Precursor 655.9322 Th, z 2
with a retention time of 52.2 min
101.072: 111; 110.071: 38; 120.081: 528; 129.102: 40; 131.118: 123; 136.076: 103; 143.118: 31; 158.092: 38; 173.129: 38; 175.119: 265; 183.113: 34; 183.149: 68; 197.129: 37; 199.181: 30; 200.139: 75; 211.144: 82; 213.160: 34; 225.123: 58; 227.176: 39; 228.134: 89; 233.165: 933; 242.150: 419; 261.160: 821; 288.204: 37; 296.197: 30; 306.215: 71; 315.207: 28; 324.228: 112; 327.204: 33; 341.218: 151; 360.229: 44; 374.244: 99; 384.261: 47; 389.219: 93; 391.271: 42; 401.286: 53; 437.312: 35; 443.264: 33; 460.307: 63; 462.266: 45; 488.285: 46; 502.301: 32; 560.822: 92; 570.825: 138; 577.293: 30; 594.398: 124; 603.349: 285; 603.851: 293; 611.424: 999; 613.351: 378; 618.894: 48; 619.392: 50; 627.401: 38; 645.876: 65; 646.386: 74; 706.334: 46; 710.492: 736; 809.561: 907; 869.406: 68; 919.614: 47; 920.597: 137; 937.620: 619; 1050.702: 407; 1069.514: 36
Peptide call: LFLQVVPILLR (99%)
PTMs: none
Formula: C65H111N15O13
Calculated mass: 1309.8486 Da
Precursor mass error: +1.0 ppm
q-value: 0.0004
Neutral mass: 1309.850 Da
Residues whose order the peaks leave open: L1-F2, P7-I8
Fragment matches:
Q immonium	101.072
F immonium	120.081
y1-17	158.092
y1	175.119
internal PI-28	183.149
internal VP	197.129
internal IL-28	199.181
internal QV-28	200.139
internal PI	211.144
internal IL	227.176
internal QV	228.134
a2	233.165
internal LQ	242.150
b2	261.160
y2	288.204
internal VVP	296.197
y5^2	306.215
internal PIL	324.228
internal QVV	327.204
internal LQV	341.218
b3	374.244
y3-17	384.261
internal FLQ	389.219
y3	401.286
internal PILL	437.312
internal FLQV	488.285
b4	502.301
y5-17	594.398
y5	611.424
y6	710.492
y7	809.561
y8-17	920.597
y8	937.620
y9	1050.702

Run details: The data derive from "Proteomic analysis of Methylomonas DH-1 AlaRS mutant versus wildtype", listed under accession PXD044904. The material is from Methylomonas sp. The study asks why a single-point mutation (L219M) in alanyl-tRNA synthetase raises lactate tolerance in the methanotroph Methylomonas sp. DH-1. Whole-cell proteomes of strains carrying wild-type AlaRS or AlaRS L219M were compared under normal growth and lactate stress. Conditions of this sample: strain: DH-1; material: cells; medium: nitrate mineral salts medium with 20% methane. Protease used: trypsin. The instrument was Q Exactive Plus, and the fragmentation method was HCD.